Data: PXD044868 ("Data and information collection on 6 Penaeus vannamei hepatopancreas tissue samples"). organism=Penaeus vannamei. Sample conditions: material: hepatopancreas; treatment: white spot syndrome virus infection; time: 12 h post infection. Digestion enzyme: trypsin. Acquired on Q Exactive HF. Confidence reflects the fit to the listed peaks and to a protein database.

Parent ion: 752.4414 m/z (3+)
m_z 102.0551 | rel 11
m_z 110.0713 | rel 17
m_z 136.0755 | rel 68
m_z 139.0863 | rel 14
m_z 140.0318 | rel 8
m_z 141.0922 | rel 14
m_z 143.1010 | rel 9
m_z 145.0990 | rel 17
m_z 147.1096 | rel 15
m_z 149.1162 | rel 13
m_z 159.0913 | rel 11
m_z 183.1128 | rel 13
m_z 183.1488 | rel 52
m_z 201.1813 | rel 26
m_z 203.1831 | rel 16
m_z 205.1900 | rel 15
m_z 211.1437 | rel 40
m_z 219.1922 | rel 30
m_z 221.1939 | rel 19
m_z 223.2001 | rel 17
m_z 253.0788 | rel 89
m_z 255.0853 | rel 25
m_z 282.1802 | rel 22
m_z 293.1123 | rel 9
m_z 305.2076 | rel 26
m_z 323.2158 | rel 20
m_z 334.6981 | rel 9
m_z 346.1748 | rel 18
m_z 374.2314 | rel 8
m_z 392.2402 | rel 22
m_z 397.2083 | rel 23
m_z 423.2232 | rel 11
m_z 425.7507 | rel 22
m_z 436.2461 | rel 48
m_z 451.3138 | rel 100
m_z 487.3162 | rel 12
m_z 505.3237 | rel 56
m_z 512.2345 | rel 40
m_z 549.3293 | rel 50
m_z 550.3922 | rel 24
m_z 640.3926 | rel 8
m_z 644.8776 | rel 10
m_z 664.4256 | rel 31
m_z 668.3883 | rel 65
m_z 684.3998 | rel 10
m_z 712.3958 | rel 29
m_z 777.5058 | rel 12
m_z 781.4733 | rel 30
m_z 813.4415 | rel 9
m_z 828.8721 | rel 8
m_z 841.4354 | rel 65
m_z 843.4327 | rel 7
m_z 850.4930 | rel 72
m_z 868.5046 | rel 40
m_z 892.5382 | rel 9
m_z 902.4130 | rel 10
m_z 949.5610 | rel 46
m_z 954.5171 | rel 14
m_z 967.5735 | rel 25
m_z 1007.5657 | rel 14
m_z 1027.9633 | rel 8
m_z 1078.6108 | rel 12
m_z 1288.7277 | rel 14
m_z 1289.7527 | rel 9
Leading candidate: [+304.2054]-SIYISVPLADDLNVK[+304.2054] - firm, 99%
Calculated monoisotopic mass: 2254.3034 Da
Precursor error: -0.5 ppm
Cleavages seen: 13 of 14
Measured neutral mass: 2254.302 Da
What each peak is: 451.31 (y1), 850.49 (b5-H2O), 136.08 (immonium Y), 668.39 (b3), 505.32 (b2), 183.15 (internal PL-CO), 949.56 (b6-H2O), 868.50 (b5), 211.14 (internal PL), 512.23 (internal PLADD), 664.43 (y3), 781.47 (b4), 967.57 (b6), 550.39 (y2), 397.21 (internal PLAD), 392.24 (b1), 282.18 (internal PLA), 1288.73 (y9), 1007.57 (y6), 1078.61 (y7), 777.51 (y4), 487.32 (b2-H2O), 644.88 (y9²⁺), 892.54 (y5), 640.39 (a3)